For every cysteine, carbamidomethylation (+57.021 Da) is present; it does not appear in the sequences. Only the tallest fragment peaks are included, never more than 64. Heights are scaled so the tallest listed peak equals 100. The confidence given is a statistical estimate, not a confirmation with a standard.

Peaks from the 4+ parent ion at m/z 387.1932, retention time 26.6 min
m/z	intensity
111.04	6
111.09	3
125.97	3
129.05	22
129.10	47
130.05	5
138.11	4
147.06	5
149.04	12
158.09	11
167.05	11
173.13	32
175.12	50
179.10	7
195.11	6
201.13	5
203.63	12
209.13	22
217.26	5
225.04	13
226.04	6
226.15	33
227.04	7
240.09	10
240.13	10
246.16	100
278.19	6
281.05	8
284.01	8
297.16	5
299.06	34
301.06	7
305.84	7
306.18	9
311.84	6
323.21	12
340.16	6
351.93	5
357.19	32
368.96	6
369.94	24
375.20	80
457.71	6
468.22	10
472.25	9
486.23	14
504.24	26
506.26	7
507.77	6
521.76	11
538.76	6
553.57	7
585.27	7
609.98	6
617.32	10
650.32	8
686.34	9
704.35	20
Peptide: KPPM[Oxidation]DEKSLEEAR
Conf.: 99%
Lower-ranked matches: nothing close
Calculated monoisotopic mass: 1544.7505 Da
Share of listed intensity explained: 55%
Observed mass: 1544.744 Da
Peak identities: 175.12 [y(1)] | 246.16 [y(2)] | 375.20 [y(3)] | 504.24 [y(4)] | 617.32 [y(5)] | 704.35 [y(6)] | 538.76 [y(9)(2+)] | 226.15 [b(2)] | 323.21 [b(3)] | 585.27 [b(5)] | 521.76 [b(9)(2+)] | 158.09 [y(1)-NH3] | 357.19 [y(3)-H2O] | 179.10 [y(3)-H2O(2+)] | 486.23 [y(4)-H2O] | 686.34 [y(6)-H2O] | 472.25 [y(8)-H2O(2+)] | 209.13 [b(2)-NH3] | 306.18 [b(3)-NH3] | 195.11 [int. PP]

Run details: The sample was prepared from Homo sapiens. Digestion of the proteins employed trypsin. How were the ions fragmented? By HCD.